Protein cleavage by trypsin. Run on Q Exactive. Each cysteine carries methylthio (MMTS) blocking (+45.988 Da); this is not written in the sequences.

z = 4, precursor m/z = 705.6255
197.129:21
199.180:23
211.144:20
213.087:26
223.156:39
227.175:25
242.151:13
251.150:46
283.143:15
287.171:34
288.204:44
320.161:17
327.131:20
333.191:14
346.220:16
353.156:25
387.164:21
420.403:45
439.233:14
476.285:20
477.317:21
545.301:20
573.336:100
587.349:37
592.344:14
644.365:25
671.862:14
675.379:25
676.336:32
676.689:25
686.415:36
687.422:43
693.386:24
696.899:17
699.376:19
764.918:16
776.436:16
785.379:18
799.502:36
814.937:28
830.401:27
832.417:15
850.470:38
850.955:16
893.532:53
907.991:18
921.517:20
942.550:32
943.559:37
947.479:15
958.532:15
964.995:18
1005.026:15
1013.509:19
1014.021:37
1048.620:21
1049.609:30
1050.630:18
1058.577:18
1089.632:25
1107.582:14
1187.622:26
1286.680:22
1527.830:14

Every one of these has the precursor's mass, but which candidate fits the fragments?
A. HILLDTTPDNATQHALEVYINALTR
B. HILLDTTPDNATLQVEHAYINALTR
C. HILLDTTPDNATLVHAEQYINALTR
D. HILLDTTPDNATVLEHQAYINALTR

Candidate B, HILLDTTPDNATLQVEHAYINALTR. Series b and y, matched ions: 10 for A, 14 for B, 12 for C and 12 for D.

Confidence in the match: 0.99
Annotation: a2 (223.156); b2 (251.150); internal-PDN (327.131); b3-H2O (346.220); b4 (477.317); b5 (592.344); b6-H2O (675.379); y6 (687.422); b6 (693.386); y12-NH3 2+ (699.376); b7-H2O (776.436); y14 2+ (814.937); y7 (850.470); y8 (921.517); y17 2+ (964.995); y18-NH3 2+ (1005.026); y18 2+ (1013.509); y9 (1058.577); y10 (1187.622); y11 (1286.680); y13 (1527.830)